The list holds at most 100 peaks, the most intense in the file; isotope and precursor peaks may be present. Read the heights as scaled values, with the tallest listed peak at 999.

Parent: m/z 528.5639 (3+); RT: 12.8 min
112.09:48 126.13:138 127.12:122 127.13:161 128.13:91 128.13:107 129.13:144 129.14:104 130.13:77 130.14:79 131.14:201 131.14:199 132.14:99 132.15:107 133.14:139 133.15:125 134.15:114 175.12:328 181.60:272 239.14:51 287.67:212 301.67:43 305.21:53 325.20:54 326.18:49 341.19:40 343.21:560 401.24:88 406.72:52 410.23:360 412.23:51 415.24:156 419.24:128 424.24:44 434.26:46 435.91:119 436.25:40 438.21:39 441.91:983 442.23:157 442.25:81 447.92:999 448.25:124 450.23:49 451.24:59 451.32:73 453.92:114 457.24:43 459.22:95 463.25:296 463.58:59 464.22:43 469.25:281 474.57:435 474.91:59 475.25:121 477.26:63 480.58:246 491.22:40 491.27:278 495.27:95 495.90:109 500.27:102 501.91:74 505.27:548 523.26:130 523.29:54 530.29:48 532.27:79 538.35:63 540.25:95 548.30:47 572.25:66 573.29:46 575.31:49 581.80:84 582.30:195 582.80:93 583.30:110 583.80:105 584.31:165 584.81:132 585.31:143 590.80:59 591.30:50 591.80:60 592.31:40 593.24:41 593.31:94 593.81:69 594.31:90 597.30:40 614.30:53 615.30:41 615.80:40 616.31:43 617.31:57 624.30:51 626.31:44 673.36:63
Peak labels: y3 = 343.21, b2-H3PO4 = 505.27, y1 = 175.12, reporter = 131.14, reporter = 131.14, reporter = 127.13, y8-H3PO4 2+ = 442.23, b5-H3PO4 2+ = 415.24, reporter = 129.13, reporter = 133.14, reporter = 126.13, reporter = 133.15, reporter = 127.12, reporter = 134.15, precursor-H3PO4 3+ = 495.90, reporter = 132.15, reporter = 128.13, reporter = 129.14, reporter = 132.14, y8-CH4SO 2+ = 459.22, reporter = 128.13, reporter = 130.14, reporter = 130.13, b7-H3PO4 2+ = 572.25, b4-H3PO4 = 673.36, y3-H2O = 325.20, intact tag = 305.21, y4-H3PO4 = 412.23, y3-NH3 = 326.18, R-NH3 immonium = 112.09, b5 2+ = 464.22, y5-CH4SO = 593.24, b1 = 436.25, y8 2+ = 491.22
Proposed sequence: (tmtpro)-MS(ph)PARM(ox)S(ph)PAR
Confidence: high, 99%
Modifications: a TMTpro tag on the N-terminus, phosphorylation on S2, oxidation on M6 and phosphorylation on S7
Precursor error: -1.5 ppm
Share of listed intensity explained: 34%
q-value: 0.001
Protein: Titin (Ttn, A2ASS6)
Neutral mass: 1582.670 Da

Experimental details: Sample source (organism): Mus musculus. Sample conditions: strain: Collaborative Cross strains (mixed in multiplex); material: heart; treatment: fasted 6 hours; extract: Fe-NTA phosphopeptide enrichment; multiplexed samples: male and female mice of 58 Collaborative Cross strains plus pooled reference. The peptides result from digestion with trypsin. Fragmentation was done with HCD.